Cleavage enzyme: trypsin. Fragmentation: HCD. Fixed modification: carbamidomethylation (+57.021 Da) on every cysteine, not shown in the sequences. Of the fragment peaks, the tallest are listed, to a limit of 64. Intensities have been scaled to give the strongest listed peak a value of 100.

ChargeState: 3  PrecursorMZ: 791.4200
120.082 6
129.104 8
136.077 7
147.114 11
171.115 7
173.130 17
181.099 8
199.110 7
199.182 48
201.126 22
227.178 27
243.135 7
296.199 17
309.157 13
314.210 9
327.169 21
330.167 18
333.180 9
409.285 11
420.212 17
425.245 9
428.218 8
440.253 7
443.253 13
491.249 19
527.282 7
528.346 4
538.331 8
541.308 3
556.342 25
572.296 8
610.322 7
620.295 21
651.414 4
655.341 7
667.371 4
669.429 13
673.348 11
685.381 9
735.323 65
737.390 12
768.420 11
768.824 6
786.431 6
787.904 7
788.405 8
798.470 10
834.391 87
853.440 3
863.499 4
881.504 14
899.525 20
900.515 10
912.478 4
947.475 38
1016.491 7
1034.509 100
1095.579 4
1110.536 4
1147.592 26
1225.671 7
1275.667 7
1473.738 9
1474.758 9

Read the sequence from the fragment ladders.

The neutral mass calculated from the precursor m/z 791.4200 and charge 3+ is 2371.238 Da.

y fragments, read from the C-terminus, starting with one water and one proton (19.018):
y1 147.114: +128.096 = K
y(n) 333.180: +186.066 = a gap consistent with W, or A + D, or E + G
y(n) 420.212: +87.032 = S
y(n) 491.249: +71.037 = A
y(n) 620.295: +129.046 = E
y(n) 735.323: +115.028 = D
y(n) 834.391: +99.068 = V
y(n) 947.475: +113.084 = L/I
y(n) 1034.509: +87.034 = S
y(n) 1147.592: +113.083 = L/I
y(n) 1275.667: +128.075 = Q
From the last y ion up to MH+: 1096.58 = residues left unassigned

Starting from a proton (1.007), the b series reads from the N-terminus:
b2 227.178: +226.171 = possibly L/I + L/I
b3 314.210: +87.032 = S
b5 556.342: +242.132 = a gap consistent with E + L/I, or K + N
b6 669.429: +113.087 = L/I
b7 798.470: +129.041 = E
b8 899.525: +101.055 = T
b(n) 1225.671: +326.146 = possibly Y + Y

b 899.525 plus y 1275.667 differs from the neutral mass plus two protons by 198.06 = residues left unassigned

Together the steps give <gap 226.171>S<gap 242.132>LET<gap 198.06>QLSLVDEAS<gap 186.066>K, with each open stretch written as its mass. L is written for L/I.

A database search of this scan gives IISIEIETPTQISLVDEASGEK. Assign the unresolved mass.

II accounts for the 226.171 gap (calc. 226.168).
IE accounts for the 242.132 gap (calc. 242.127).
PT accounts for the 198.06 gap (calc. 198.100).
GE accounts for the 186.066 gap (calc. 186.064).
Peptide mass: 2371.237 Da (calculated).

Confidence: 99%
Peak annotations:
147.11 → y1
333.18 → y3
420.21 → y4
491.25 → y5
620.30 → y6
735.32 → y7
834.39 → y8
947.48 → y9
1034.51 → y10
1147.59 → y11
1275.67 → y12
1473.74 → y14
737.39 → y14++
787.90 → y15++
227.18 → b2
314.21 → b3
556.34 → b5
669.43 → b6
798.47 → b7
899.53 → b8
1225.67 → b11
129.10 → y1-H2O
1016.49 → y10-H2O
296.20 → b3-H2O
409.29 → b4-H2O
538.33 → b5-H2O
651.41 → b6-H2O
881.50 → b8-H2O
199.18 → a2
528.35 → a5
171.12 → internal TP-CO
173.13 → internal IS-CO
181.10 → internal TP-H2O
199.11 → internal TP
201.13 → internal IS
243.14 → internal IE
309.16 → internal PTQ-H2O
327.17 → internal PTQ
330.17 → internal SIE
428.22 → internal TPTQ
440.25 → internal PTQI
443.25 → internal ISIE
788.41 → y15++ isotope